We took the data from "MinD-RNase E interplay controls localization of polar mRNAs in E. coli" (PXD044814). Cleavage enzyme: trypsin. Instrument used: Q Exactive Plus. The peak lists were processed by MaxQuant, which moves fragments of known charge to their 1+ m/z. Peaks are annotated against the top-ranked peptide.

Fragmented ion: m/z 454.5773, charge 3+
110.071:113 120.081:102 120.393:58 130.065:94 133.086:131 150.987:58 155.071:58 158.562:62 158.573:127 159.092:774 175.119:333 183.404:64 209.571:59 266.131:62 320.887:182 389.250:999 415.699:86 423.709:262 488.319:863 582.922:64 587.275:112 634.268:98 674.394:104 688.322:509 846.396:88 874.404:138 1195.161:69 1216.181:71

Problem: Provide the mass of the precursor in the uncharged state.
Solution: 1360.710 Da [(m/z − 1.00728) × 3].

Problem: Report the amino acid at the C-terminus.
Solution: That is arginine (R).

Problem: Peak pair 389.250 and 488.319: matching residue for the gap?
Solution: The spacing comes out at 99.069. That corresponds to valine (V), residue mass 99.068.

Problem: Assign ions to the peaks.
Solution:
175.12,y1
389.25,y3
488.32,y4
674.39,y5
587.28,b5
688.32,b6
874.40,b7
159.09,Imm-W

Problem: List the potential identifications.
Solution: SLRDDTWVTLR
Estimated confidence: 99%

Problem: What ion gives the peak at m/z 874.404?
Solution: That peak, m/z 874.404, is b7: the first 7 residues (SLRDDTW), charge 1+.